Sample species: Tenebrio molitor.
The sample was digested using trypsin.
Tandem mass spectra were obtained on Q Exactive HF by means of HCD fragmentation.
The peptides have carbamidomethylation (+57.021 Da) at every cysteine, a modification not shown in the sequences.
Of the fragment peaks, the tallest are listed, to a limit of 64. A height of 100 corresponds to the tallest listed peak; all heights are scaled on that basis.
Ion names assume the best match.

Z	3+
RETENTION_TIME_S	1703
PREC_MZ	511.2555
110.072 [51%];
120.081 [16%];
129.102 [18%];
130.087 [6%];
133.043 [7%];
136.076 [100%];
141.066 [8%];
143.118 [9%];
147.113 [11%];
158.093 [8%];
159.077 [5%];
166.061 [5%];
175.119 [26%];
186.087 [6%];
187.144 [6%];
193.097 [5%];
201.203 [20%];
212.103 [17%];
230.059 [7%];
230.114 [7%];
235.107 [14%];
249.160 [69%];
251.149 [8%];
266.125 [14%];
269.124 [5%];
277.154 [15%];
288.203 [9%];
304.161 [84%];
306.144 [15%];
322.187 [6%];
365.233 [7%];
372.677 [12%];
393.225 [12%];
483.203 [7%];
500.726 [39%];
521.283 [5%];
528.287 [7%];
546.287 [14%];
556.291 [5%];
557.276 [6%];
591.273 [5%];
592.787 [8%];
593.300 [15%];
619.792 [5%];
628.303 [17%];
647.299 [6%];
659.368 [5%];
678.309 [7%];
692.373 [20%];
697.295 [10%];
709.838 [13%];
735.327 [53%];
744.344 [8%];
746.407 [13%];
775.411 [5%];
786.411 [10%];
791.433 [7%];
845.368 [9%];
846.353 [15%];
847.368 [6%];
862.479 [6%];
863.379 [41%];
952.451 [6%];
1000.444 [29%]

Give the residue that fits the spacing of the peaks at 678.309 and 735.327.
Delta = 57.018; match: glycine (G) (residue mass 57.021).

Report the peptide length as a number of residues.
14 residues in total.

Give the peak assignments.
175.119  y1 +R
304.161  y2 +E
591.273  y5 +ATD
678.309  y6 +S
735.327  y7 +G
863.379  y8 +Q
1000.444  y9 +H
500.726  y9^2+
592.787  y11^2+ +AI
628.303  y12^2+ +A
709.838  y13^2+ +Y
277.154  b2 +IY
158.093  y1-17
845.368  y8-18
846.353  y8-17
619.792  y12-17^2+
249.160  a2
141.066  int(SA-18)
159.077  int(SA)
186.087  int(QG)
235.107  int(YA)
251.149  int(IH)
266.125  int(HQ)
306.144  int(YAA)
322.187  int(AIH)
393.225  int(AAIH)
110.072  immonium H
136.076  immonium Y

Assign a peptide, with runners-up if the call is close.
{"IYAAIHQGSATDER": "near certain, 99%"}

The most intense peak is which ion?
The annotation at m/z 136.076 is immonium Y, which stands for the immonium ion of tyrosine.

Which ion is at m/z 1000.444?
The annotation at m/z 1000.444 is y9, which stands for the last 9 residues (HQGSATDER), charge 1+.

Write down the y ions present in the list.
y1, y2, y5, y6, y7, y8, y9, y11, y12 and y13.